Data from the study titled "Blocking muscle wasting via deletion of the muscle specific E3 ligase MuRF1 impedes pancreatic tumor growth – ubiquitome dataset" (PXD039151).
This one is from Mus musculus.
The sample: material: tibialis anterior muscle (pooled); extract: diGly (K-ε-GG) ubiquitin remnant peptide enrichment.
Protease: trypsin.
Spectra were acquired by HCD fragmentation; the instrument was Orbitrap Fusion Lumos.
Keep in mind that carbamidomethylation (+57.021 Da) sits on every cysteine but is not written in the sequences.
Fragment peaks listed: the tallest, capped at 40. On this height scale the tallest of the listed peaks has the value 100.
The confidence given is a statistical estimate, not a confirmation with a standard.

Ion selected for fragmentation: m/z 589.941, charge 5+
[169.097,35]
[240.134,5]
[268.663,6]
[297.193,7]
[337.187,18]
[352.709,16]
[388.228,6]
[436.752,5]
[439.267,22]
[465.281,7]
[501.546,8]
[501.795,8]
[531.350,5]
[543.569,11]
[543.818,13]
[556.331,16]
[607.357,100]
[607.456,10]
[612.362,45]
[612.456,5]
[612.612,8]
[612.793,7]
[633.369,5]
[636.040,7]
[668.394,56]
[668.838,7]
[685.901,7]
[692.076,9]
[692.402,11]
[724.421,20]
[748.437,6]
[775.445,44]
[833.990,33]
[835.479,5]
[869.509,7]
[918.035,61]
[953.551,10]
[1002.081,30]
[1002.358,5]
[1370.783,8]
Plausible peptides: {"KPAAAPAPAPAPAPAPAKPKEEKIDLSAIK": "90%"}
Mods: none | Monoisotopic mass: 2944.6750 Da | Explained intensity: 84% | Bonds covered: 14 of 29 | From protein: Myosin light chain 1/3, skeletal muscle isoform (Myl1, P05977) | Neutral mass: 2944.669 Da | Order not fixed by the main ion series: K1-A3, P16-K18, P19-D25, L26-K30
Fragment matches: 169.097 -> int. PA | 240.134 -> int. PAA | 268.663 -> b6²⁺ | 297.193 -> b3 | 337.187 -> int. APAP | 352.709 -> b8²⁺ | 388.228 -> b9²⁺ | 436.752 -> b10²⁺ | 439.267 -> b5 | 465.281 -> int. PAPAK | 531.350 -> y5 | 556.331 -> y15³⁺ | 607.357 -> b7 | 612.362 -> y17³⁺ | 636.040 -> y18³⁺ | 668.394 -> y19³⁺ | 685.901 -> y12²⁺ | 692.076 -> y20³⁺ | 724.421 -> y21³⁺ | 775.445 -> b9 | 833.990 -> y15²⁺ | 869.509 -> y16²⁺ | 918.035 -> y17²⁺ | 953.551 -> y18²⁺ | 1002.081 -> y19²⁺ | 1370.783 -> y12